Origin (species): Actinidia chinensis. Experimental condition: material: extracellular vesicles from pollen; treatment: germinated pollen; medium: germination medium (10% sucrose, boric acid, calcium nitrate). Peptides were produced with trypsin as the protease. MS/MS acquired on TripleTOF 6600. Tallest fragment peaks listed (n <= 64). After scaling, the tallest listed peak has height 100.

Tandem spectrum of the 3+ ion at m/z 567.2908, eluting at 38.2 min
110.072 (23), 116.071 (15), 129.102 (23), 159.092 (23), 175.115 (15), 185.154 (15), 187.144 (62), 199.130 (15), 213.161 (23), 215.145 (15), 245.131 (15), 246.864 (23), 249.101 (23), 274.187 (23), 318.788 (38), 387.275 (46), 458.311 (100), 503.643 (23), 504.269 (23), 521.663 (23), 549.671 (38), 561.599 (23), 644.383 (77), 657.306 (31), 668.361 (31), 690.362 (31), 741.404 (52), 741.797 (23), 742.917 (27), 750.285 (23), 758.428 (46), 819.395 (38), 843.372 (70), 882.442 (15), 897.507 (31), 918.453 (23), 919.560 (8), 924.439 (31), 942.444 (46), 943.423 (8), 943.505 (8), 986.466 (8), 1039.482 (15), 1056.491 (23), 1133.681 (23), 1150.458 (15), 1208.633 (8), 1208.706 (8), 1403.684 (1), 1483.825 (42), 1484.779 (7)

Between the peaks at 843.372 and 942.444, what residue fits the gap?
Measured gap 99.072 versus residue mass 99.068: a match to valine (V).

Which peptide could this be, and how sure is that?
QHPFFEGVNWALVR
Chance of being right: 90%

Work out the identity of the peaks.
imm. H	110.072
imm. W	159.092
b2-NH3+	249.101
y2+	274.187
y3+	387.275
y4+	458.311
y5+	644.383
b5+	657.306
y6-NH3+	741.404
y6+	758.428
b7+	843.372
y8-NH3+	897.507
b8-H2O+	924.439
b8+	942.444
b9-NH3+	1039.482
b9+	1056.491

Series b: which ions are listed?
b5, b7, b8 and b9.

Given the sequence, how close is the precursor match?
Calculated m/z: 567.2950; error: -7.3 ppm.